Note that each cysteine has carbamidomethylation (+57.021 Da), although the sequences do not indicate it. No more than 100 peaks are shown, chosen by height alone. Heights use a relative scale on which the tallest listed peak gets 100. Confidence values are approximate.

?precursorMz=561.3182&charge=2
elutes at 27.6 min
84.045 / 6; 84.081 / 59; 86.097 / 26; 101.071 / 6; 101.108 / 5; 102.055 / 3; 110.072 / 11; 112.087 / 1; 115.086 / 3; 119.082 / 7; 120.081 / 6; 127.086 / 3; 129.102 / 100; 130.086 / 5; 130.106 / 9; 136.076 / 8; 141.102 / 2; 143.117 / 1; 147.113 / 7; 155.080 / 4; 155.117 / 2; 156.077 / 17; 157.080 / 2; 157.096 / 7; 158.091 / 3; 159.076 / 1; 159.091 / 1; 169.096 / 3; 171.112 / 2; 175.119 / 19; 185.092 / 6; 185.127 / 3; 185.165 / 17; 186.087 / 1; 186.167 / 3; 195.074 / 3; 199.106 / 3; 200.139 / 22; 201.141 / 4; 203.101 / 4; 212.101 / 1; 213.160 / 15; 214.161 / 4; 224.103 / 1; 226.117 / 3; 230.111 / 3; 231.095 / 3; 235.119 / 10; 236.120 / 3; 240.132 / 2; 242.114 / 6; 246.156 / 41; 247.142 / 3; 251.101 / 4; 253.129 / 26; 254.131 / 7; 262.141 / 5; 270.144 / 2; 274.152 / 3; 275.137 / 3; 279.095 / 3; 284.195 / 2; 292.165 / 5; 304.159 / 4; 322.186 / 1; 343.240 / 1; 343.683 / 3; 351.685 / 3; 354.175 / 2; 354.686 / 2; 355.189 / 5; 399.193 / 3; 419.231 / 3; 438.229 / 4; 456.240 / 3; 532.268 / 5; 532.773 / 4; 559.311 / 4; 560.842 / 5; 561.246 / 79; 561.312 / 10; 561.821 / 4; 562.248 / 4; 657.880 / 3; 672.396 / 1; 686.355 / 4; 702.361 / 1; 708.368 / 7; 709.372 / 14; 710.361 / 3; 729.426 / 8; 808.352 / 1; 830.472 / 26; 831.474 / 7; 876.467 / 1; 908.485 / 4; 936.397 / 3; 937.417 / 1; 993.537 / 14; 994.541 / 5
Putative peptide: KYTGLVVDAR
Match confidence: confident
Molecular formula: C50H84N14O15 | Theoretical neutral mass: 1120.6241 Da | Mass error: -2.0 ppm | Matched intensity: 29% | Cleavages seen: 7 of 9 | Protein match: Uncharacterized protein (MXAN_3586, Q1D6E7) | Taxon: Myxococcus xanthus | Measured neutral mass: 1120.622 Da | Stretches of unproven order: V6-D8
Fragment assignments:
84.081 → immonium K-NH3
86.097 → immonium L/I
101.108 → a1
112.087 → immonium R-NH3
136.076 → immonium Y
158.091 → y1-NH3
175.119 → y1
246.156 → y2
274.152 → b2-H2O
275.137 → b2-NH3
292.165 → b2
559.311 → y5
672.396 → y6
729.426 → y7
830.472 → y8
831.474 → y8 isotope
993.537 → y9
994.541 → y9 isotope

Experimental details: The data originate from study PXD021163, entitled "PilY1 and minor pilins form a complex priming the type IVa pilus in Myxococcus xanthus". The sample derives from Myxococcus xanthus DK 1622. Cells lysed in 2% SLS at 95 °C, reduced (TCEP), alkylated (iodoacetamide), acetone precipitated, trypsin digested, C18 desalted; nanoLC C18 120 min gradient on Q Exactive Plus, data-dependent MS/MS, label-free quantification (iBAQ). Recorded for this sample: strain: DK1622 derivative. Cleavage enzyme: trypsin.